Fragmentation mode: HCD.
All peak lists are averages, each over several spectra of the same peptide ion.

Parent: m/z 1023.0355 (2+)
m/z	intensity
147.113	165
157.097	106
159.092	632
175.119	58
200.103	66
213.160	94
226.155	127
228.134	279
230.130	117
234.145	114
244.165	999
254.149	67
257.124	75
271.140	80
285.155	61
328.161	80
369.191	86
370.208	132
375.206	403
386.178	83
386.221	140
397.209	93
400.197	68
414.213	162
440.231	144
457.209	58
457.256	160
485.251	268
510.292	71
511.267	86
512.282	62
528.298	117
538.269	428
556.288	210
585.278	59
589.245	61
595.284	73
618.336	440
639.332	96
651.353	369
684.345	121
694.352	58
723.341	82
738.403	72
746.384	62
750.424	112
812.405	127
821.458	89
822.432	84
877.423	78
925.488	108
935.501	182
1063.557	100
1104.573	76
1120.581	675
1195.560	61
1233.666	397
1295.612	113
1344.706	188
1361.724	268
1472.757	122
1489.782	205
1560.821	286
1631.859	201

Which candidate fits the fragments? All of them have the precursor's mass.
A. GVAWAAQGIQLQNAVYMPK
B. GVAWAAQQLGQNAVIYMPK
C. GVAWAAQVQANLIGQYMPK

Result: B, GVAWAAQQLGQNAVIYMPK.

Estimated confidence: firm
Annotated peaks: 147.113 (y1) | 157.097 (b2) | 159.092 (imm. W) | 200.103 (int(AQ)) | 213.160 (int(VI)) | 226.155 (y2-H2O) | 228.134 (b3) | 244.165 (y2) | 257.124 (int(QQ)) | 271.140 (int(AAQ)) | 285.155 (int(NAV)) | 328.161 (int(AQQ)) | 370.208 (int(QQL)) | 375.206 (y3) | 386.221 (a4) | 400.197 (int(AWAA)) | 414.213 (b4) | 457.256 (a5) | 485.251 (b5) | 528.298 (a6) | 538.269 (y4) | 556.288 (b6) | 651.353 (y5) | 684.345 (b7) | 750.424 (y6) | 812.405 (b8) | 821.458 (y7) | 925.488 (b9) | 935.501 (y8) | 1063.557 (y9) | 1120.581 (y10) | 1233.666 (y11) | 1344.706 (y12-NH3) | 1361.724 (y12) | 1472.757 (y13-NH3) | 1489.782 (y13) | 1560.821 (y14) | 1631.859 (y15)